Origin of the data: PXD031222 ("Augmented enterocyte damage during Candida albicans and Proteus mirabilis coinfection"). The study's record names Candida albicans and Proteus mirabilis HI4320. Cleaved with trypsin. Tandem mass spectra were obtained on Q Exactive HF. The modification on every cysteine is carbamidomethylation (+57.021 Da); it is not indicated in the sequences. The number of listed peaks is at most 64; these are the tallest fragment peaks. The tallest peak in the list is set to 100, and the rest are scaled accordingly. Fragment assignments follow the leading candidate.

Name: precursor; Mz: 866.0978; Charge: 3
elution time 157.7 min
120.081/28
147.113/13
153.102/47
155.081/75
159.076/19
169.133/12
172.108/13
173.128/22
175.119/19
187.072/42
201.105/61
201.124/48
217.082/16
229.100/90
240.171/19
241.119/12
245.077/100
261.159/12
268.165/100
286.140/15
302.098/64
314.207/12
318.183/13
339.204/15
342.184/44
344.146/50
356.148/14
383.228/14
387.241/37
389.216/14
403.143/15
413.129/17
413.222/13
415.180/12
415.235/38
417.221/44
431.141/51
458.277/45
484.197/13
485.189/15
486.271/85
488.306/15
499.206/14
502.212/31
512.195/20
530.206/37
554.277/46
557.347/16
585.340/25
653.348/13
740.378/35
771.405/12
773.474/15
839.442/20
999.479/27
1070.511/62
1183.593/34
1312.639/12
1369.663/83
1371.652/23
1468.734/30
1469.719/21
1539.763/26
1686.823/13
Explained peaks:
mz,ion
175.119,y1
417.221,y4
554.277,y5
653.348,y6
740.378,y7
839.442,y8
999.479,y9
1070.511,y10
1183.593,y11
1312.639,y12
1369.663,y13
1468.734,y14
1539.763,y15
1686.823,y16
187.072,b2
302.098,b3
431.141,b4
530.206,b5
413.129,b4-H2O
512.195,b5-H2O
159.076,a2
403.143,a4
502.212,a5
268.165,internal-IPG
286.140,internal-VGE
318.183,internal-GLF
344.146,internal-DEV
389.216,internal-GLFA
415.235,internal-PGLF
486.271,internal-PGLFA
585.340,internal-PGLFAV
120.081,imm(F)
Suggested sequence: GEDEVIPGLFAVGEIACVSVHGANR, 0.99
PTMs: only the fixed ones
Chemical formula: C112H178N32O37S
Calculated monoisotopic mass: 2595.2751 Da
Mass error: -1.4 ppm
Bond coverage: 18 of 24
Protein: Succinate dehydrogenase flavoprotein subunit (sdhA, B4ESQ7)
Position in protein: 375-399
Neutral mass: 2595.272 Da
Order not shown by the fragments: G1-E2, I6-L9, G22-N24